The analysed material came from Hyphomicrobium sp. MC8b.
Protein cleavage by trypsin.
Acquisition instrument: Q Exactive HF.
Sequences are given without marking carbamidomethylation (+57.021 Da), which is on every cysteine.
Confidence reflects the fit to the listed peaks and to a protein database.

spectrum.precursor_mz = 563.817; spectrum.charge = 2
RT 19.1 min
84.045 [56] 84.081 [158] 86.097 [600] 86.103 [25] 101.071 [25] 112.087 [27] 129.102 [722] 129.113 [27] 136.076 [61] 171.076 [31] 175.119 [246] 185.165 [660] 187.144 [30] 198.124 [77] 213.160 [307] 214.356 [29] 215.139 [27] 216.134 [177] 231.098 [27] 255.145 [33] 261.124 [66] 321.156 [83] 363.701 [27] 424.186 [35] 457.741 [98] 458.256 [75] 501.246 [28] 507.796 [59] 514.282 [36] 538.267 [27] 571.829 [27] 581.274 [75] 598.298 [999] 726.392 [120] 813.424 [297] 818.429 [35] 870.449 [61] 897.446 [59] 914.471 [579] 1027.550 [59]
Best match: VLTSKPYYR
Chance of being right: 99%
Formula: C53H83N13O14
Theoretical neutral mass: 1125.6182 Da
Matched intensity: 80%
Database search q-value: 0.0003
Measured neutral mass: 1125.619 Da
Stretches of unproven order: none
Ion assignments: 175.119 = y1; 501.246 = y3; 598.298 = y4; 726.392 = y5; 363.701 = y5^2+; 813.424 = y6; 914.471 = y7; 457.741 = y7^2+; 1027.550 = y8; 514.282 = y8^2+; 213.160 = b2; 321.156 = y2-NH3; 581.274 = y4-NH3; 897.446 = y7-NH3; 185.165 = a2; 187.144 = LT-CO internal; 198.124 = SK-H2O internal; 215.139 = LT internal; 216.134 = SK internal; 261.124 = PY internal; 424.186 = PYY internal; 84.081 = immonium K-NH3; 86.097 = immonium L/I; 112.087 = immonium R-NH3; 129.113 = immonium R; 136.076 = immonium Y